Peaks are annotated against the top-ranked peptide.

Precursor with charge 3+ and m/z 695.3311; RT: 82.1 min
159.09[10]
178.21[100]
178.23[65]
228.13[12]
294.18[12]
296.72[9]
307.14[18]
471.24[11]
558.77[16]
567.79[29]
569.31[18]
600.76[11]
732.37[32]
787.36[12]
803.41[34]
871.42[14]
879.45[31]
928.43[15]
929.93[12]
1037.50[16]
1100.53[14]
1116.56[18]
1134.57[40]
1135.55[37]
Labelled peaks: 294.18 (y2); 558.77 (y9-H2O^2+); 567.79 (y9^2+); 569.31 (y4); 732.37 (y5); 787.36 (b6); 871.42 (y13^2+); 879.45 (y6); 928.43 (y14-NH3^2+); 1037.50 (y8); 1116.56 (y9-H2O); 1134.57 (y9)
Ranking:
* NPMK(gg)AMYPGTFYFQFK | 99%
Calculated monoisotopic mass: 2082.9696 Da | Precursor mass error: +0.9 ppm | Explained intensity: 43% | Protein: DNA dC->dU-editing enzyme APOBEC-3C (APOBEC3C, Q9NRW3) | Organism: Homo sapiens | Measured neutral mass: 2082.971 Da | Residues the ladder does not order: N1-M3, K4-M6, G9-T10, F13-Q14, F15-K16

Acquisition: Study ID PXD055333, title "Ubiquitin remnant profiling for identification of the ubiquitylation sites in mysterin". The biological material was derived from Homo sapiens. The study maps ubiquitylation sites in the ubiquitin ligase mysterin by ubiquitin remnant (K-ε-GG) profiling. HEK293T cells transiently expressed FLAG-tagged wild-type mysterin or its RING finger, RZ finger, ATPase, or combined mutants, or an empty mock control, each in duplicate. Conditions of this sample: strain: HEK293T; material: cells; genotype: mysterin wild type overexpression; extract: K-ε-GG ubiquitin remnant peptide enrichment. The peptides result from digestion with trypsin. The mass spectrometer used was Orbitrap Fusion Lumos, with HCD as the fragmentation method.